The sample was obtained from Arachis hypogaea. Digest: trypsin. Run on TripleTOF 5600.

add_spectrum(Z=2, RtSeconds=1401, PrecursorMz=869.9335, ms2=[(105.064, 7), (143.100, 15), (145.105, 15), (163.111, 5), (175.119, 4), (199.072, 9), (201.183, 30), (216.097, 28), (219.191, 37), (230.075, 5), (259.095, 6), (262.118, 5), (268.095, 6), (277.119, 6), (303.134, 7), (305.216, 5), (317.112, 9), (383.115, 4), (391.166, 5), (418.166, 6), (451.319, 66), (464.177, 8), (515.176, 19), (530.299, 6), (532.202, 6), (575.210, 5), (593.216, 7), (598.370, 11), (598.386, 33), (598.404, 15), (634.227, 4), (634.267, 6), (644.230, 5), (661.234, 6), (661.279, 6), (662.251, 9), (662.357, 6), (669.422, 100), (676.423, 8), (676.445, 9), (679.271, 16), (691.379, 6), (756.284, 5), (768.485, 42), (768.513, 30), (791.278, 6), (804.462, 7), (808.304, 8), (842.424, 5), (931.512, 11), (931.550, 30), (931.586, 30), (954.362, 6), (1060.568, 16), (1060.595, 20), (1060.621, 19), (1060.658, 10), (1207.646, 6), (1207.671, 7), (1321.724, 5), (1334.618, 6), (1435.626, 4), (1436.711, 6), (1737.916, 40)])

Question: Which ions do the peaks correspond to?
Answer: 451.319 = y1 +K[iTRAQ8plex] | 598.386 = y2 +F | 669.422 = y3 +A | 768.485 = y4 +V | 931.550 = y5 +Y | 1060.595 = y6 +E | 1207.671 = y7 +F | 1321.724 = y8 +N | 1436.711 = y9 +D | 216.097 = b2 +SQ | 303.134 = b3 +S | 532.202 = b5 +DN | 679.271 = b6 +F | 808.304 = b7 +E | 199.072 = b2-NH3 | 515.176 = b5-NH3 | 662.251 = b6-NH3 | 791.278 = b7-NH3 | 954.362 = b8-NH3 | 230.075 = int DN | 262.118 = int NF | 277.119 = int FE | 317.112 = int SDN | 464.177 = int SDNF

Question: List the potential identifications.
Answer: SQSDNFEYVAFK[iTRAQ8plex] (high, 99%)

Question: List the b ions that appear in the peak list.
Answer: b2, b3, b5, b6 and b7.

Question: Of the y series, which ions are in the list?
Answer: y1, y2, y3, y4, y5, y6, y7, y8 and y9.